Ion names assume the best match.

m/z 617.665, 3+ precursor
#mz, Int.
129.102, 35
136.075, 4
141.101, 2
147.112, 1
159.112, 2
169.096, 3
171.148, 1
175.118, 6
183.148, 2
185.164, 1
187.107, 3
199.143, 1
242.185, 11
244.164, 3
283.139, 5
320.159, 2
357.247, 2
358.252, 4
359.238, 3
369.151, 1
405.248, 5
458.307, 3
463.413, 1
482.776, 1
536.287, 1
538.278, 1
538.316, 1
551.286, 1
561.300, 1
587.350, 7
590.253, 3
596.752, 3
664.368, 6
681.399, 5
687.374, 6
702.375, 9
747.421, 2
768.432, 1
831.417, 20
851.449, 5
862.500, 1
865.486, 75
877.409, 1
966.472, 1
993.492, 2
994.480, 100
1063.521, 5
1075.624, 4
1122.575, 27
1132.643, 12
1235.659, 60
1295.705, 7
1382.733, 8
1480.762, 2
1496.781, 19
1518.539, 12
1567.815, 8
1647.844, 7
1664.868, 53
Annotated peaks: y1 +K = 147.112 | y2 +P = 244.164 | y6 = 681.399 | y7 +S = 768.432 | y8 +P = 865.486 | y10 +PI = 1075.624 | y10^2+ = 538.316 | y11 +G = 1132.643 | y12 +Y = 1295.705 | y13 +S = 1382.733 | y14 +N = 1496.781 | y15 +A = 1567.815 | y16 +P = 1664.868 | b2 +VS = 187.107 | y1-H2O = 129.102 | y6-NH3 = 664.368 | y16-NH3 = 1647.844 | b2-H2O = 169.096 | a2 = 159.112 | internal-PAN = 283.139 | internal-PANSYG = 590.253 | imm Y = 136.075
Candidates, best first:
1) VSPANSYGPIPSPRPSPK	0.99
Modified residues: none
Molecular formula: C83H131N23O25
Calculated mass: 1849.9686 Da
Cleavages seen: 12 of 17
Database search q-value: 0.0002
Observed mass: 1849.973 Da
Order not fixed by the main ion series: V1-S2, P9-I10, P13-S16

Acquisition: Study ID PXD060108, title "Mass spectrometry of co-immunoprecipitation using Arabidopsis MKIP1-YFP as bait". organism=Arabidopsis thaliana. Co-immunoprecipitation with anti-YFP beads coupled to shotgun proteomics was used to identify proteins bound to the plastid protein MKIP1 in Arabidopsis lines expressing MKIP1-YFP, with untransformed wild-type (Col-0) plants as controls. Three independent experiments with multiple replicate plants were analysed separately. Recorded for this sample: strain: Col-0; extract: anti-YFP co-immunoprecipitate. Digest: trypsin. MS instrument: Q Exactive. Note that fragments of known charge are reported as if singly charged.